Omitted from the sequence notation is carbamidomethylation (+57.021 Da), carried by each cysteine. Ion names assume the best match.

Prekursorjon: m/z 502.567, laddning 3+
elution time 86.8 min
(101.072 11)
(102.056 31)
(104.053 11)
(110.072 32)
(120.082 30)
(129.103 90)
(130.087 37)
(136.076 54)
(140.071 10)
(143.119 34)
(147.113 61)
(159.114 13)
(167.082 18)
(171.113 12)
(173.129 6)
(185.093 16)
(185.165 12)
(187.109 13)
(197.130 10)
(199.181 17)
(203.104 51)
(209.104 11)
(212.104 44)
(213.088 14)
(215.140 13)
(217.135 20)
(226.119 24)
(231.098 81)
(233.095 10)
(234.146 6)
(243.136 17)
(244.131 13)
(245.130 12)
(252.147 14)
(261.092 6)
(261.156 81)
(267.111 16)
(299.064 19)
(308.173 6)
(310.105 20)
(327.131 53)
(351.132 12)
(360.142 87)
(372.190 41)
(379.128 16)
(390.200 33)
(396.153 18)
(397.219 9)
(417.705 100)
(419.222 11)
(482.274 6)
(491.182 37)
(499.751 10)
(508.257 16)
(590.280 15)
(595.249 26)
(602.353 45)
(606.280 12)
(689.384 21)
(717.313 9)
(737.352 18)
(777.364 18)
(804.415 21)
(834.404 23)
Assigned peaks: y1 +K at 147.11, y2 +N at 261.16, y3 +E at 390.20, y4(2+) +L at 252.15, y5 +V at 602.35, y6 +S at 689.38, y7 +D at 804.42, y9(2+) +PN at 508.26, b2 +TE at 231.10, b3 +E at 360.14, b4 +M at 491.18, y1-H2O at 129.10, y1-NH3 at 130.09, y2-NH3 at 244.13, y3-H2O at 372.19, b2-H2O at 213.09, a2 at 203.10, int(SV-CO) at 159.11, int(SV) at 187.11, int(PN) at 212.10, int(LE-CO) at 215.14, int(EM-CO) at 233.10, int(LE) at 243.14, int(EM) at 261.09, int(PND) at 327.13, imm. E at 102.06, imm. M at 104.05
Peptide call: TEEMPNDSVLENK (confident)
PTMs: none | Formula: C61H100N16O26S | Protein match: Nuclear autoantigenic sperm protein (NASP, P49321) | Residues: 490-502 | Measured neutral mass: 1504.679 Da

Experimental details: The origin of the sample is Homo sapiens. Experimental condition: material: colorectal tissue, microdissected cells (FFPE); clinical group: adenoma. Proteins were cut into peptides with trypsin. Ions fragmented via HCD.